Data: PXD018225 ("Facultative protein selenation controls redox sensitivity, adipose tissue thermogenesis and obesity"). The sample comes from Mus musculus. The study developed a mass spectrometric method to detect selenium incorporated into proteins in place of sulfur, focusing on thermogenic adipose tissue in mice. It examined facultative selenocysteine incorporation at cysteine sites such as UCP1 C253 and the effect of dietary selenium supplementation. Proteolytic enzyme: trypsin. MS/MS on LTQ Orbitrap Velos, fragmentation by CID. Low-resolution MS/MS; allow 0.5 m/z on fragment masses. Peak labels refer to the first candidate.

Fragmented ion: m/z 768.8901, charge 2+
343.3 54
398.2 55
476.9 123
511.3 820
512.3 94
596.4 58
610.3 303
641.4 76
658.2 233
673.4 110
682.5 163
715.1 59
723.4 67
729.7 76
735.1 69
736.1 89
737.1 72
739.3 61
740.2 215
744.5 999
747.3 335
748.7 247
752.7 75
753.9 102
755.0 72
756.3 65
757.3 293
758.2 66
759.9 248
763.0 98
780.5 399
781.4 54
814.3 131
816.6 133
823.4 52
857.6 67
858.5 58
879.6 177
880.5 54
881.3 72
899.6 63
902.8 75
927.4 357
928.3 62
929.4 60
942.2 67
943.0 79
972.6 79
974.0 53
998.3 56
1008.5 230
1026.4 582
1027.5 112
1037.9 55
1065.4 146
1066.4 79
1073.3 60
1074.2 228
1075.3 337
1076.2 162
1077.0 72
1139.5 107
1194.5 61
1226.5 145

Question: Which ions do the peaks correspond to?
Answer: 511.3 (y5), 1026.4 (b9), 780.5 (y8), 927.4 (b8), 610.3 (y6), 757.3 (b6), 759.9 (p-H2O²⁺), 658.2 (b5), 1008.5 (y10 or b9-H2O), 740.2 (b6-NH3), 879.6 (y9), 682.5 (y13²⁺), 1226.5 (y12), 814.3 (b7), 1027.5 (b9 13C), 1139.5 (y11), 512.3 (y5 13C), 723.4 (y7), 758.2 (b6 13C), 928.3 (b8 13C), 739.3 (b6-H2O), 1194.5 (b11), 398.2 (b3), 343.3 (y3), 781.4 (y8 13C), 880.5 (y9 13C)

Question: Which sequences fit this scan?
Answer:
#1 (ac)-MHSMEVGLVPAPAR (prob. 99%)

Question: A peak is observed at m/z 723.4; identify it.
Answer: It is y7 at m/z 723.4: the last 7 residues (LVPAPAR), charge 1+.

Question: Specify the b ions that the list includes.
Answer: b3, b5, b6, b7, b8, b9 and b11.

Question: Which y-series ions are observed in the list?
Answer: y3, y5, y6, y7, y8, y9, y11, y12 and y13.

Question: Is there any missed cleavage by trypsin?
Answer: No missed cleavages.